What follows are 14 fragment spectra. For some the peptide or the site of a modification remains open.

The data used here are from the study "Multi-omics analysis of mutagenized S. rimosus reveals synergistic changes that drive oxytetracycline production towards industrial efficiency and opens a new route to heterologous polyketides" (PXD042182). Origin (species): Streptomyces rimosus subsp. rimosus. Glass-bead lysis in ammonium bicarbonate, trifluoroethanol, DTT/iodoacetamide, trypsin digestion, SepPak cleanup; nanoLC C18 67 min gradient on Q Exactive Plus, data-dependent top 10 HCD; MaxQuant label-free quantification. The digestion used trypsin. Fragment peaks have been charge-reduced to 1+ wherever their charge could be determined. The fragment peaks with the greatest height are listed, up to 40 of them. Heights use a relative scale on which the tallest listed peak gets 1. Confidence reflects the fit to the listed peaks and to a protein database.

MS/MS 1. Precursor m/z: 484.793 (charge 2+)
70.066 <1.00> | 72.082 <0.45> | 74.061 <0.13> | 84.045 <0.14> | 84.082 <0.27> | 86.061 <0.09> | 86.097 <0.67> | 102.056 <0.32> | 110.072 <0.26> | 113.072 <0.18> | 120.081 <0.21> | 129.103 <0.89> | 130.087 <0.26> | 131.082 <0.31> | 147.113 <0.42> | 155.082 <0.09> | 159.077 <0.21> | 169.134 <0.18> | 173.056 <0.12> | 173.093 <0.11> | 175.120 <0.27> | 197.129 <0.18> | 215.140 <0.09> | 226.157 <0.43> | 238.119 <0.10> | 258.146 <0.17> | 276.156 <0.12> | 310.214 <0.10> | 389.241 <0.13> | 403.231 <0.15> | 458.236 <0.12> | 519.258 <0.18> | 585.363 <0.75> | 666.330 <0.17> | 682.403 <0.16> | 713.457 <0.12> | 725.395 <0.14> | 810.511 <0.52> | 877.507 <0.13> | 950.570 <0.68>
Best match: GTPKPVLEK
Confidence in the match: 0.99
Calculated monoisotopic mass: 967.5702 Da
Measured neutral mass: 967.571 Da
Residues whose order the peaks leave open: G1-T2, P5-V6
Fragment annotation: 70.066 is imm(P); 129.103 is y1-H2O; 585.363 is y5; 86.097 is imm(L/I); 810.511 is y7; 72.082 is imm(V); 226.157 is internal-PK; 147.113 is y1; 102.056 is imm(E); 131.082 is a2; 84.082 is imm(K-NH3); 130.087 is y1-NH3; 159.077 is b2; 197.129 is internal-PV; 169.134 is internal-PV-CO; 258.146 is y2-H2O; 403.231 is b8-NH3^2; 84.045 is imm(E-H2O); 389.241 is y3; 74.061 is imm(T); 713.457 is y6; 276.156 is y2; 238.119 is b3-H2O; 310.214 is internal-PVL

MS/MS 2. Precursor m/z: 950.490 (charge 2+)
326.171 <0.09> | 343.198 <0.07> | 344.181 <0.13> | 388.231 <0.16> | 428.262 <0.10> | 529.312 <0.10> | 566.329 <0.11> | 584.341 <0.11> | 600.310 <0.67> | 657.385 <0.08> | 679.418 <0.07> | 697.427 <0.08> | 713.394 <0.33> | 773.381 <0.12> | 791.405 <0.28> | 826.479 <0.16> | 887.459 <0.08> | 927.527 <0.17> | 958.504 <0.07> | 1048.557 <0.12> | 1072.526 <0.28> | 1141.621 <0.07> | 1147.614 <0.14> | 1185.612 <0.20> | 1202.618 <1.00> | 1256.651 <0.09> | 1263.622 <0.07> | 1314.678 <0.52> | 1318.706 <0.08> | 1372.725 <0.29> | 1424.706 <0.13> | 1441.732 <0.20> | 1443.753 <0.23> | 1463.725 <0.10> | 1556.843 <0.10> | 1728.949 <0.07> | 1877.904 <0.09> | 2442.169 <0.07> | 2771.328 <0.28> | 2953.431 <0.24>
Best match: LETIQGAIDALEDTPGVR with an M+2 precursor
Confidence in the match: 0.90
Calculated monoisotopic mass: 1896.9793 Da
Measured neutral mass: 1898.965 Da (M+2 peak)
Residues whose order the peaks leave open: L1-T3, Q5-G6, D9-L11, E12-D13, P15-R18
Fragment annotation: 713.394 is b7; 1072.526 is y10; 1185.612 is y11; 1441.732 is y14; 826.479 is b8; 1424.706 is y14-NH3; 344.181 is b3; 773.381 is y7; 428.262 is y4; 529.312 is y5; 326.171 is b3-H2O; 1256.651 is y12; 343.198 is internal-TIQ

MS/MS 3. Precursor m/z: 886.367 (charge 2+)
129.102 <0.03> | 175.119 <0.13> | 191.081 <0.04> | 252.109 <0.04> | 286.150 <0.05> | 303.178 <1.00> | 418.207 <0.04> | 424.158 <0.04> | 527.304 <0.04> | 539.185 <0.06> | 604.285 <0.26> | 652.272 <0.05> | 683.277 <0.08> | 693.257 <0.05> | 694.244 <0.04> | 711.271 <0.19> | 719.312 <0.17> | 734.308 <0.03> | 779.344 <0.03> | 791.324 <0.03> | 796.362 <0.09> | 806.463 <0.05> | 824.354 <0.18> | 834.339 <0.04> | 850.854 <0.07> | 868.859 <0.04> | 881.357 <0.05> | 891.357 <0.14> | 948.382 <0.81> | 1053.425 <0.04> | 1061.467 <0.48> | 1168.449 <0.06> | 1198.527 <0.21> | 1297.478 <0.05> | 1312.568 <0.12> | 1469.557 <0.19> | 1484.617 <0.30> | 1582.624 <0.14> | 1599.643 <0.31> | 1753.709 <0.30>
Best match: ATN(+0.98)GDNHLGGDDWDQR
Confidence in the match: 0.99
Calculated monoisotopic mass: 1770.7194 Da
Measured neutral mass: 1770.719 Da
Residues whose order the peaks leave open: G4-D5
Fragment annotation: 303.178 is y2; 948.382 is y8; 1061.467 is y9; 1599.643 is y14; 1484.617 is y13; 604.285 is y4; 1198.527 is y10; 1469.557 is b14; 711.271 is b7; 824.354 is b8; 719.312 is y5; 1582.624 is y14-NH3; 891.357 is y7; 175.119 is y1; 1312.568 is y11; 796.362 is a8; 683.277 is a7; 850.854 is y15^2; 1168.449 is b12; 286.150 is y2-NH3; 693.257 is b7-H2O; 694.244 is b7-NH3; 834.339 is y6; 1053.425 is b11; 418.207 is y3; 252.109 is internal-NH; 424.158 is internal-GDNH; 791.324 is y14-H2O^2

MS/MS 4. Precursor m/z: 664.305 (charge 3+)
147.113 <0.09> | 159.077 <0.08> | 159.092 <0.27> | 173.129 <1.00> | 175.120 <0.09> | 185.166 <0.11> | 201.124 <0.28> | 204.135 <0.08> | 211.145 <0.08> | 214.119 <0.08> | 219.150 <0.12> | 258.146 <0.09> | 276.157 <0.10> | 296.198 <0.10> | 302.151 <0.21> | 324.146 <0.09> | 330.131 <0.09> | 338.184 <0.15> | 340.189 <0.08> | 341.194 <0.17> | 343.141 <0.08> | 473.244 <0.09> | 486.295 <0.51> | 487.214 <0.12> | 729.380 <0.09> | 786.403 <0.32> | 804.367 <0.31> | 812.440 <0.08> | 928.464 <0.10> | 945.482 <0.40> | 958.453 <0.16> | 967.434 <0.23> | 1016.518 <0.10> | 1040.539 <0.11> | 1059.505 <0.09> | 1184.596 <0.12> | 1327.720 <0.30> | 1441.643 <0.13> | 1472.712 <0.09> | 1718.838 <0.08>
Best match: SIYWHNMTGDGGGEPLEK
Confidence in the match: 0.99
Calculated monoisotopic mass: 1989.8891 Da
Measured neutral mass: 1989.893 Da
Residues whose order the peaks leave open: S1-I2, Y3-W4, H5-M7, G9-D10, G12-E14, P15-L16
Fragment annotation: 173.129 is a2; 486.295 is y4; 786.403 is y8; 201.124 is b2; 159.092 is imm(W); 958.453 is y10; 1441.643 is y14; 487.214 is internal-YWH; 276.157 is y2; 258.146 is y2-H2O; 1059.505 is y11; 147.113 is y1; 729.380 is y7; 324.146 is internal-WH; 159.077 is internal-TG; 340.189 is internal-EPL; 211.145 is internal-PL

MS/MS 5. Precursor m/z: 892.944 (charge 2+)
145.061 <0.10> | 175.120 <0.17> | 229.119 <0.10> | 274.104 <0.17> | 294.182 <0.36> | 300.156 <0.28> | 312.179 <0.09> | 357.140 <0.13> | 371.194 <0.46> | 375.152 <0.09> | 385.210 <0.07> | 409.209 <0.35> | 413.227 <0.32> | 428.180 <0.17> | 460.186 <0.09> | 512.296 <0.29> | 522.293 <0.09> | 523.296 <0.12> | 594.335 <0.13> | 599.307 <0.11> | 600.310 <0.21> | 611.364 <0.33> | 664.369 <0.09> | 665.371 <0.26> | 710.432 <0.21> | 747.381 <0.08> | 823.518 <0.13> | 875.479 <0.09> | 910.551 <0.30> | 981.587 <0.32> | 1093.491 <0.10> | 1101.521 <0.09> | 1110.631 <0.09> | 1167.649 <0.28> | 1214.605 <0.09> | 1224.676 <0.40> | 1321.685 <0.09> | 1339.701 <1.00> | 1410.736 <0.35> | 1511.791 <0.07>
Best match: SGETAN(+0.98)GGEASLVVVTHR
Confidence in the match: 0.99
Calculated monoisotopic mass: 1783.8701 Da
Measured neutral mass: 1783.873 Da
Residues whose order the peaks leave open: S1-G2
Fragment annotation: 1339.701 is y13; 1224.676 is y12; 1410.736 is y14; 611.364 is y5; 981.587 is y9; 413.227 is y3; 910.551 is y8; 512.296 is y4; 1167.649 is y11; 710.432 is y6; 274.104 is b3; 175.120 is y1; 428.180 is b5-H2O; 357.140 is b4-H2O; 823.518 is y7; 594.335 is y5-NH3; 145.061 is b2; 312.179 is y2; 1110.631 is y10; 375.152 is b4; 1321.685 is y13-H2O; 1511.791 is y15

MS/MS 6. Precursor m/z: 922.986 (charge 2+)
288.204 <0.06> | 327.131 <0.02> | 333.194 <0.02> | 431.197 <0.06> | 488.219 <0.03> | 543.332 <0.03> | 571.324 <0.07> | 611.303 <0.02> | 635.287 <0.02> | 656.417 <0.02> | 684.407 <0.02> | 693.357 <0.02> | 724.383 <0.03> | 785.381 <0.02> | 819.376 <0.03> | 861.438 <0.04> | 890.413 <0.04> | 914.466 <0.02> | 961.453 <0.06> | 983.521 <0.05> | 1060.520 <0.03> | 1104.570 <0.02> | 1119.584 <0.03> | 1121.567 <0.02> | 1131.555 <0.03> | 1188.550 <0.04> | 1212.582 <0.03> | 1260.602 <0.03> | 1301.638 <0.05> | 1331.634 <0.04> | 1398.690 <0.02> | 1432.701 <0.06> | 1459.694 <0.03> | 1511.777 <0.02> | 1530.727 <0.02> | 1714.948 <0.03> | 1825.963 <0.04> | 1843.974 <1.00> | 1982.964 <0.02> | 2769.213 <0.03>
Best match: TGAMIHLHPDDLPLWK with an M+1 precursor
Confidence in the match: 0.90
Calculated monoisotopic mass: 1842.9451 Da
Measured neutral mass: 1843.957 Da (M+1 peak)
Residues whose order the peaks leave open: T1-H6, P9-D11, W15-K16
Fragment annotation: 983.521 is y8; 1301.638 is b12; 861.438 is b8; 1188.550 is b11; 724.383 is b7; 543.332 is y4; 611.303 is b6; 1511.777 is b14; 333.194 is y2; 656.417 is y5; 1398.690 is b13

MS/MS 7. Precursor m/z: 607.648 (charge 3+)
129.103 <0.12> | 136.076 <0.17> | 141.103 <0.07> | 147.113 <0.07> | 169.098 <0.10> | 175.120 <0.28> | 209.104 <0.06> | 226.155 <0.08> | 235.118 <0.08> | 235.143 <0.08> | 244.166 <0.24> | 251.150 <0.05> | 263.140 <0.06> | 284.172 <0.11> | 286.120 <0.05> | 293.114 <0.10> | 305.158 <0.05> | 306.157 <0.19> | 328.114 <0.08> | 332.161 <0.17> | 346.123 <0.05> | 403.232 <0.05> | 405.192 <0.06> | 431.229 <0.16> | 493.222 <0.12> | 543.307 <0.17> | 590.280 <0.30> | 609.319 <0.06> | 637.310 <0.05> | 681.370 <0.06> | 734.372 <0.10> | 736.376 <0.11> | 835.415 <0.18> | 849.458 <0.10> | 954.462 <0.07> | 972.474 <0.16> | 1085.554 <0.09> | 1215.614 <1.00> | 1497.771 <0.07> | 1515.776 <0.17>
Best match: PAHPAYVIHTSGSTGTPK
Confidence in the match: 0.99
Calculated monoisotopic mass: 1819.9217 Da
Measured neutral mass: 1819.922 Da
Residues whose order the peaks leave open: P1-A2, P4-Y6, S11-T16
Fragment annotation: 244.166 is y2; 306.157 is b3; 835.415 is y9; 332.161 is internal-PAY; 136.076 is imm(Y); 1515.776 is y15; 972.474 is y10; 431.229 is internal-PAYV; 129.103 is y1-H2O; 736.376 is b7; 849.458 is b8; 734.372 is y8; 169.098 is b2; 1085.554 is y11; 226.155 is y2-H2O; 147.113 is y1; 954.462 is y10-H2O; 141.103 is a2; 1497.771 is y15-H2O; 681.370 is internal-PAYVIH; 609.319 is a6; 637.310 is b6

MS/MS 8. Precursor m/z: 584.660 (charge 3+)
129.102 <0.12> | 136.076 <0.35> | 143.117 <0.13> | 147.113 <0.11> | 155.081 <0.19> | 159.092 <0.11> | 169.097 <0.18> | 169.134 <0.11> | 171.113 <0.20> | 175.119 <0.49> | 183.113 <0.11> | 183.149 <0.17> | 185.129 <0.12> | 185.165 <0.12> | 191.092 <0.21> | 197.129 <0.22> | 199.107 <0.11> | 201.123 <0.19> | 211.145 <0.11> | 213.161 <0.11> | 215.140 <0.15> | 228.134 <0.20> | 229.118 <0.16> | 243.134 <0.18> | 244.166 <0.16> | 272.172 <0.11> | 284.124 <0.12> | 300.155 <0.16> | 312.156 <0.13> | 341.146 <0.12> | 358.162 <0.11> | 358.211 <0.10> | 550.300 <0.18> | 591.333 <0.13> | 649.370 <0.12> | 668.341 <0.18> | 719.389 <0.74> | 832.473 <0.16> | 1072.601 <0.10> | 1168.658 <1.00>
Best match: AHDLIVQAAIGAATMLR with an M+1 precursor
Confidence in the match: 0.90
Calculated monoisotopic mass: 1749.9560 Da
Measured neutral mass: 1750.958 Da (M+1 peak)
Residues whose order the peaks leave open: A1-I5, Q7-A9, G11-A12, A13-L16
Fragment annotation: 719.389 is y7; 175.119 is y1; 191.092 is b2-H2O; 550.300 is b5; 832.473 is y8; 591.333 is y5; 649.370 is b6

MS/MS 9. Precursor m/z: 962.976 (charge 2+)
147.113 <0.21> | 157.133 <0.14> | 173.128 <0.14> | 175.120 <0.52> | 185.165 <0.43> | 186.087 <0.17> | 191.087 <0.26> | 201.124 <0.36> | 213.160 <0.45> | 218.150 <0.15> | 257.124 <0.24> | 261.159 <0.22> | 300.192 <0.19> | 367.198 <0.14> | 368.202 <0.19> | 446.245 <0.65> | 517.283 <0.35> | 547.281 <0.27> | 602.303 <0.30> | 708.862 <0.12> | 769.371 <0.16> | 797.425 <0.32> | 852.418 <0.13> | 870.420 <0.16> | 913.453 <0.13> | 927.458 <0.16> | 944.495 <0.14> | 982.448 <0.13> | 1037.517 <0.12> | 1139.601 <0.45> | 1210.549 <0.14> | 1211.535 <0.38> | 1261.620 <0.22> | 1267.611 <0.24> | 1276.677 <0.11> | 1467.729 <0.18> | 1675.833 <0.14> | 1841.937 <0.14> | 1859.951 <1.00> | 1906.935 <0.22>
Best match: AIGM(+15.99)GSDHLLDHLLSGDR with an M+2 precursor
Confidence in the match: 0.55
Alternatives: NAAAESIETTDAQNFTIK with an M+1 precursor (confidence 0.20)
Measured neutral mass: 1923.937 Da (M+2 peak)
Fragment annotation (best match): 175.120 is y1; 797.425 is y7; 547.281 is y5; 157.133 is a2

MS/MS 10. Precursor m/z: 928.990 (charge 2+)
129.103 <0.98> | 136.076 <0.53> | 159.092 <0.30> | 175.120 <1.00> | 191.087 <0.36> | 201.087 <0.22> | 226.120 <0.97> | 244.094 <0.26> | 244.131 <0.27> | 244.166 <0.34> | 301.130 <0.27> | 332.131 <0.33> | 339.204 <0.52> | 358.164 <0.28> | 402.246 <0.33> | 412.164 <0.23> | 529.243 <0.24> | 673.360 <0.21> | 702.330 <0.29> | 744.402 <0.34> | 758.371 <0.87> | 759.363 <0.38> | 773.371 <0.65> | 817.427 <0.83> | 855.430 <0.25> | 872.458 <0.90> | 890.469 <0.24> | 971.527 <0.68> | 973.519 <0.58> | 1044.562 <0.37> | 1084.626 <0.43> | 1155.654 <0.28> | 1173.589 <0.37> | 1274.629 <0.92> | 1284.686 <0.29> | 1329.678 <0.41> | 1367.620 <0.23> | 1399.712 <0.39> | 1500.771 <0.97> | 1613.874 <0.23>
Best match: (+57.02)-VSITDEALVQAAQLADR
Confidence in the match: 0.70
Measured neutral mass: 1855.965 Da
Fragment annotation: 175.120 is y1; 129.103 is a1; 1500.771 is y14; 226.120 is b2-H2O; 872.458 is y8; 971.527 is y9; 773.371 is b7; 339.204 is b3-H2O; 1084.626 is y10; 1399.712 is y13; 744.402 is y7; 1284.686 is y12; 702.330 is b6; 1155.654 is y11; 244.131 is b2; 855.430 is y8-NH3; 1613.874 is y15; 201.087 is internal-EA; 673.360 is y6

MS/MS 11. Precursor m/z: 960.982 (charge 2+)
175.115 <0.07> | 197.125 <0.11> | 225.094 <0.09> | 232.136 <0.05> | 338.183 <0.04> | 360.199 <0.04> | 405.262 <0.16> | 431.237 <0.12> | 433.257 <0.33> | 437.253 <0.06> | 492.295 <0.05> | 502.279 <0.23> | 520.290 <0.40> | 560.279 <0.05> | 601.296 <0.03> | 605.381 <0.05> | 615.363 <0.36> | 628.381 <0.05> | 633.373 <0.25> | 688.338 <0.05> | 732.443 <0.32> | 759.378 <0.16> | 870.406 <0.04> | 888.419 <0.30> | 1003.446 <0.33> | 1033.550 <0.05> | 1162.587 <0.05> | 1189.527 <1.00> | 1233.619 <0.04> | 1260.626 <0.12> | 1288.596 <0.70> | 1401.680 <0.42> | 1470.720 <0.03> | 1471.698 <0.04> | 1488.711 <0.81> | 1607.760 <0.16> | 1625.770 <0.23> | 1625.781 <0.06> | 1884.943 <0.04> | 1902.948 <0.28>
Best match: (+26.02)-LGVHSLVWDEAQEAQGR
Confidence in the match: 0.90
Calculated monoisotopic mass: 1919.9490 Da
Measured neutral mass: 1919.949 Da
Residues whose order the peaks leave open: L1-V3, Q15-R17
Fragment annotation: 1189.527 is y10; 1488.711 is y13; 1288.596 is y11; 1401.680 is y12; 520.290 is b5; 615.363 is b6-H2O; 1003.446 is y9; 433.257 is b4; 732.443 is b7; 888.419 is y8; 633.373 is b6; 502.279 is b5-H2O; 1625.770 is y14; 405.262 is a4; 1607.760 is y14-H2O; 759.378 is y7; 431.237 is y4; 437.253 is internal-VHSL; 688.338 is y6; 1033.550 is b9; 560.279 is y5; 492.295 is a5; 1162.587 is b10; 605.381 is a6; 870.406 is y8-H2O; 1233.619 is b11; 1471.698 is y13-NH3; 360.199 is y3; 338.183 is internal-HSL

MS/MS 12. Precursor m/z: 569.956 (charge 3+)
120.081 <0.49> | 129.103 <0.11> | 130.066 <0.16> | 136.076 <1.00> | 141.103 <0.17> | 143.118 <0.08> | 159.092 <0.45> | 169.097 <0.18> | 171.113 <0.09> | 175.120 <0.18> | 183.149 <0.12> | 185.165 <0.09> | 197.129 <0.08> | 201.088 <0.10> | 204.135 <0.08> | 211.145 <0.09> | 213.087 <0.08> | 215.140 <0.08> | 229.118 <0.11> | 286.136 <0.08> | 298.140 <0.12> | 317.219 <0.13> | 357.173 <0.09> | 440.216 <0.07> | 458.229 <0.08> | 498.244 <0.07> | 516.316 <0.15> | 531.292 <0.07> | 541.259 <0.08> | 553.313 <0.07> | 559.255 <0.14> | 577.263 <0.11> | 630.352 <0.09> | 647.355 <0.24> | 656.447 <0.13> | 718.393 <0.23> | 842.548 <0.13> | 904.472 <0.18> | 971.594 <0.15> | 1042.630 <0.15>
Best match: FGTEAAVQWAMAQLGK
Confidence in the match: 0.90
Calculated monoisotopic mass: 1706.8450 Da
Measured neutral mass: 1706.846 Da
Residues whose order the peaks leave open: F1-A6, V7-Q8, A12-Q13, G15-K16
Fragment annotation: 120.081 is imm(F); 159.092 is imm(W); 647.355 is y6; 718.393 is y7; 904.472 is y8; 516.316 is y5; 559.255 is b6-H2O; 317.219 is y3; 577.263 is b6; 129.103 is y1-H2O; 204.135 is y2

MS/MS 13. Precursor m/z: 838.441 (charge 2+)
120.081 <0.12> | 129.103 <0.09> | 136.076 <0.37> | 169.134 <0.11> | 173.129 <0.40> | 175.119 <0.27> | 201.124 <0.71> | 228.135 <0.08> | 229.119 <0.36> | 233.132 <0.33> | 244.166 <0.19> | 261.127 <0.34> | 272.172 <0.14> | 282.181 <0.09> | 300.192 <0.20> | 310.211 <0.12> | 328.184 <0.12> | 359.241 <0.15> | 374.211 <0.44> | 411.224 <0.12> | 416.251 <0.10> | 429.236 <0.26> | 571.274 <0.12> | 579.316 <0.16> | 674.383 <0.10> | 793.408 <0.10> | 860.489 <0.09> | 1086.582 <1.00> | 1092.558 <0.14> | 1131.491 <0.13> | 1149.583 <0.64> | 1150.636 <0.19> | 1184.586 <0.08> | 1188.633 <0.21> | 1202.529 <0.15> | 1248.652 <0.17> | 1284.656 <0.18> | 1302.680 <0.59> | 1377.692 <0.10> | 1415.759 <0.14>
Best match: M(+15.99)LINTPESVVTDALR with an M+1 precursor
Confidence in the match: 0.99
Calculated monoisotopic mass: 1673.8658 Da
Measured neutral mass: 1674.867 Da (M+1 peak)
Residues whose order the peaks leave open: M1-L2, N4-T5, P6-E7, S8-V9, V10-D12, A13-L14
Fragment annotation: 1086.582 is y10; 374.211 is b3; 261.127 is b2; 233.132 is a2; 175.119 is y1; 300.192 is internal-VVT; 1284.656 is y12-NH3; 359.241 is y3; 310.211 is b3-CH4SO; 674.383 is y6; 860.489 is y8; 282.181 is internal-VVT-H2O; 1184.586 is b11-NH3

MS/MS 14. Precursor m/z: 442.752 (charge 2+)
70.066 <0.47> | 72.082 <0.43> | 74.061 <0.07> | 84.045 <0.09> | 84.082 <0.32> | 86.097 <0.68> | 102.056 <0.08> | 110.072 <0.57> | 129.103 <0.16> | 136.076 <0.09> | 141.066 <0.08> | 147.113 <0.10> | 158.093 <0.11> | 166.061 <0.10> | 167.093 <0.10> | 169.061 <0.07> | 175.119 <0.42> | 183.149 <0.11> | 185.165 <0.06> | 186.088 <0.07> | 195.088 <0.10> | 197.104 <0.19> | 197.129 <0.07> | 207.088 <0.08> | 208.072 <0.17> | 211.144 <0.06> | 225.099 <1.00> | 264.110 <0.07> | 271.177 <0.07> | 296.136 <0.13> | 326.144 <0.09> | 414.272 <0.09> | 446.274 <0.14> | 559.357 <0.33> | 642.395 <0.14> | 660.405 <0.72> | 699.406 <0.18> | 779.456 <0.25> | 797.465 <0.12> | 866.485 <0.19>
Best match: SHTLSALR
Confidence in the match: 0.99
Calculated monoisotopic mass: 883.4876 Da
Measured neutral mass: 883.489 Da
Residues whose order the peaks leave open: S5-L7
Fragment annotation: 225.099 is b2; 660.405 is y6; 86.097 is imm(L/I); 110.072 is imm(H); 175.119 is y1; 559.357 is y5; 779.456 is y7-H2O; 197.104 is a2; 642.395 is y6-H2O; 446.274 is y4; 797.465 is y7; 158.093 is y1-NH3; 326.144 is b3; 207.088 is b2-H2O; 74.061 is imm(T); 271.177 is y2-NH3